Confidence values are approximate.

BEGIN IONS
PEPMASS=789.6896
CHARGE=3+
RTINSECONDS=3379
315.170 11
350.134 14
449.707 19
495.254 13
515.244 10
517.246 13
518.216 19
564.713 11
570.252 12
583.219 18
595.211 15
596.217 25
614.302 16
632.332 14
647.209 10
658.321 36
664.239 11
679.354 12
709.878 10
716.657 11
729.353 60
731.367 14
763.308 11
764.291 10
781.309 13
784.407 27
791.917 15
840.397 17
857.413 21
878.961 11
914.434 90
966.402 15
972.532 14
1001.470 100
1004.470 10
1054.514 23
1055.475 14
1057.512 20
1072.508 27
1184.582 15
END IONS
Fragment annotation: 315.170 is y_3-17; 350.134 is b_3; 495.254 is y_4; 595.211 is b_5; 658.321 is y_5; 664.239 is b_6-18; 729.353 is y_6; 763.308 is b_7-18; 764.291 is b_7-17; 781.309 is b_7; 840.397 is y_7-17; 857.413 is y_7; 914.434 is y_8; 966.402 is b_9; 1001.470 is y_9; 1054.514 is y_10-18; 1055.475 is y_10-17; 1072.508 is y_10
Matches:
#1 ADYNMSVGQSELASGQAYYNAK (0.99)
Mods: none
Precursor error: -0.6 ppm
Matched intensity: 60%
Backbone bonds with an ion: 11 of 21
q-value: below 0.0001
From protein: Iron complex outermembrane recepter protein (SAMN05444388_101451, A0A1M5GK54)
Residues the ladder does not order: A1-Y3, N4-M5, S6-V7, G8-Q9, S10-L12, Y19-K22

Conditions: The sample derives from Flavobacterium johnsoniae. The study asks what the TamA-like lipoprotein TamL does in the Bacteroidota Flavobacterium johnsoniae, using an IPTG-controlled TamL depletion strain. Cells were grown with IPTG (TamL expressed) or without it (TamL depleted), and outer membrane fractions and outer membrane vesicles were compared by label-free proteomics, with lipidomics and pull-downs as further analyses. The sample: medium: CYE medium. enzyme=trypsin. The measurements were made on timsTOF Pro.